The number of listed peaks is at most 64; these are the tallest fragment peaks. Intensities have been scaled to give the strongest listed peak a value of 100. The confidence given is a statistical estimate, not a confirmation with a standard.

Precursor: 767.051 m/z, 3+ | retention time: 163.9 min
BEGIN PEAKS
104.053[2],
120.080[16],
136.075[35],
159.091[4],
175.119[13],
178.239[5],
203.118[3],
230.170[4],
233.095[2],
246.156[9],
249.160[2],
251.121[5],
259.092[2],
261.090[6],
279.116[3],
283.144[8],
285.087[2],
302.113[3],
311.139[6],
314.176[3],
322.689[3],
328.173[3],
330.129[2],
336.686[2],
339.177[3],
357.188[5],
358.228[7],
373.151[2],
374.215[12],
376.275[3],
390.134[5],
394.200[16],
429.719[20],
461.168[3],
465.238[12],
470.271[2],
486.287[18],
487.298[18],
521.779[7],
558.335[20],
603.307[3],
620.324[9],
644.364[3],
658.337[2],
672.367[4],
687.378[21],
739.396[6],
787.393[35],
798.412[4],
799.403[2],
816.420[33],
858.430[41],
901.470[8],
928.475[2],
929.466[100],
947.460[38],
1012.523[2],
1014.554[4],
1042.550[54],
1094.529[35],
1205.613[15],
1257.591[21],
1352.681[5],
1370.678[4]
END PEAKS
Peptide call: [+229.1629]-QQWDAAIYFMEEALQAR
Probability: 99%
Bond coverage: 16 of 16
Organism: Felis catus
Residues the ladder does not order: none
Annotation: 175.119: y1, 246.156: y2, 374.215: y3, 487.298: y4, 558.335: y5, 687.378: y6, 816.420: y7, 947.460: y8, 1094.529: y9, 1257.591: y10, 1370.678: y11, 358.228: b1, 486.287: b2, 672.367: b3, 787.393: b4, 858.430: b5, 929.466: b6, 1042.550: b7, 1205.613: b8, 1352.681: b9, 357.188: y3-NH3, 470.271: y4-NH3, 798.412: y7-H2O, 644.364: a3, 901.470: a6, 1014.554: a7, 233.095: internal ME-CO, 251.121: internal FM-CO, 259.092: internal EE, 261.090: internal ME, 279.116: internal FM, 283.144: internal YF-CO, 302.113: internal WD, 311.139: internal YF, 330.129: internal EEA, 373.151: internal WDA, 390.134: internal MEE, 461.168: internal MEEA, 104.053: immonium M, 120.080: immonium F, 136.075: immonium Y, 159.091: immonium W, 230.170: whole tag

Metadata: Sample: Felis catus. Digestion was done with trypsin. Acquisition was done on Orbitrap Fusion Lumos.